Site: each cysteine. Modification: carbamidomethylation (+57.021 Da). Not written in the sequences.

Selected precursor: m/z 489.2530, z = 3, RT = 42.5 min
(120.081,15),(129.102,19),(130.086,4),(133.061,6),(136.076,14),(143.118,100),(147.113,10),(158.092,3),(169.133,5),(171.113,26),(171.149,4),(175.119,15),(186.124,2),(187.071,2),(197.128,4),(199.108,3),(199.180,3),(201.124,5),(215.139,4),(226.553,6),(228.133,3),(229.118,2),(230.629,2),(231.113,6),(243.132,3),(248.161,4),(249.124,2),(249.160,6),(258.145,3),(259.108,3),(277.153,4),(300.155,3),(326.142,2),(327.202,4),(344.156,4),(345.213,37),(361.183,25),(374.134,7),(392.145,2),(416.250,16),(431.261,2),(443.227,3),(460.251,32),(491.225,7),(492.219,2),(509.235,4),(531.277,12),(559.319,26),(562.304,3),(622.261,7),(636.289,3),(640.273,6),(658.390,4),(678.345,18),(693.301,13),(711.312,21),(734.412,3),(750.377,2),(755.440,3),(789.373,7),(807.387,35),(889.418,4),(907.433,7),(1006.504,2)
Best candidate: EIEHMAPVVVGER (0.99)
Molecular formula: C63H104N18O20S; Monoisotopic mass: 1464.7395 Da; Precursor error: -1.6 ppm; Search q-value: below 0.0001; Protein match: Thioesterase (Ferpe_0401, H9UAJ8); Neutral mass: 1464.737 Da
Identified fragments: 175.119 y1; 361.183 y3; 460.251 y4; 230.629 y4(2+); 559.319 y5; 658.390 y6; 755.440 y7; 243.132 b2; 509.235 b4; 640.273 b5; 711.312 b6; 907.433 b8; 1006.504 b9; 158.092 y1-NH3; 344.156 y3-NH3; 443.227 y4-NH3; 491.225 b4-H2O; 622.261 b5-H2O; 693.301 b6-H2O; 889.418 b8-H2O; 215.139 a2

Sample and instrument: The sample comes from Fervidobacterium pennivorans DSM 9078. Conditions of this sample: strain: DSM 9078; genome: CP003260. Protease for the digest: trypsin. Instrument for these spectra: Orbitrap Exploris 480.